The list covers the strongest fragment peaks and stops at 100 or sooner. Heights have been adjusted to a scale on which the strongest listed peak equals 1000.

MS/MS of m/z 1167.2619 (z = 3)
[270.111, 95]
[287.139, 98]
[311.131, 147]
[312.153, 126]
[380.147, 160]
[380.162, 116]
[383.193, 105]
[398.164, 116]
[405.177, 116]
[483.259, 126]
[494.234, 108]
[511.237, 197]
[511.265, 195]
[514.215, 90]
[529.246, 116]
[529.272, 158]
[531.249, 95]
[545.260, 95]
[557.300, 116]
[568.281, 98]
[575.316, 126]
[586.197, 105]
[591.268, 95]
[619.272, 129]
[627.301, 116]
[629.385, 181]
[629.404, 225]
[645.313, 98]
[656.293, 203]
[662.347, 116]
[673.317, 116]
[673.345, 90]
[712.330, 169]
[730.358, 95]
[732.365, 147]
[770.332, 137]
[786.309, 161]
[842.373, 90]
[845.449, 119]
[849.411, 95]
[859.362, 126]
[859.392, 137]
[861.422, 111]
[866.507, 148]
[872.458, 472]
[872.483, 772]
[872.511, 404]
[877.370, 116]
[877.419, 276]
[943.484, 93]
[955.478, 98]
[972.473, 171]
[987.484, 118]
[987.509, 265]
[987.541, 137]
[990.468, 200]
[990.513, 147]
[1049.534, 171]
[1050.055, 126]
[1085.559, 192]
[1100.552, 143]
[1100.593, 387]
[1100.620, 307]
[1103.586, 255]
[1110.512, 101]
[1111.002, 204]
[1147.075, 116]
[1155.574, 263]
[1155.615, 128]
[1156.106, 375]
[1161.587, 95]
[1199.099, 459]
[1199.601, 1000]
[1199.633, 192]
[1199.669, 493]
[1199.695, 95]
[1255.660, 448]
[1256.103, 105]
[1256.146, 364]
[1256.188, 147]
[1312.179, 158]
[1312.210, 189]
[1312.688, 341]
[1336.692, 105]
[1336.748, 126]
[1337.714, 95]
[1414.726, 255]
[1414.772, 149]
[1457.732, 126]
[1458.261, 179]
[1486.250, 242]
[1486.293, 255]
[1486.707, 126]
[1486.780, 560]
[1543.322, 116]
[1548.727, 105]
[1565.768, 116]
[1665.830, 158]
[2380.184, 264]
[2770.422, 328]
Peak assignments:
m/z 629.404: y5
m/z 872.483: y8
m/z 987.509: y9
m/z 1100.593: y10
m/z 1199.669: y11
m/z 1336.748: y12
m/z 1665.830: y15
m/z 1049.534: y19 2+
m/z 1155.574: y21 2+
m/z 1199.099: y22 2+
m/z 1255.660: y23 2+
m/z 1312.179: y24 2+
m/z 2770.422: y25
m/z 1457.732: y27 2+
m/z 1486.250: y28 2+
m/z 529.272: b5
m/z 673.317: b7
m/z 877.419: b9
m/z 1103.586: b11
m/z 1147.075: y21-NH3 2+
m/z 2380.184: y22-NH3
m/z 311.131: b3-H2O
m/z 398.164: b4-H2O
m/z 568.281: b6-H2O
m/z 656.293: b7-NH3
m/z 712.330: b8-H2O
m/z 859.392: b9-H2O
m/z 972.473: b10-H2O
m/z 1085.559: b11-H2O
m/z 1548.727: b30-NH3 2+
m/z 849.411: a9
m/z 1161.587: prec-NH3 3+
m/z 270.111: int. PDG
m/z 1199.601: y22 2+ isotope
m/z 1312.688: y24 2+ isotope
Peptide: EAQSLGSGFIISPDGYVLTNNHVIDGADEILVR (0.99)
Formula: C154H243N41O52
Intensity explained: 46%
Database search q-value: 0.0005
Residues the ladder does not order: E1-L5, P13-D14, G15-L18, T19-N21, G26-D28, E29-R33

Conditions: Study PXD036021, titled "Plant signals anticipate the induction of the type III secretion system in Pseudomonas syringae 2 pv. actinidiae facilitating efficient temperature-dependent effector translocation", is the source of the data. The sample originates from Pseudomonas syringae. Sample conditions: material: culture supernatant (secretome); medium: hrp-inducing minimal medium (HIM). The peptides come from proteins digested with trypsin. Note that the instrument was TripleTOF 5600.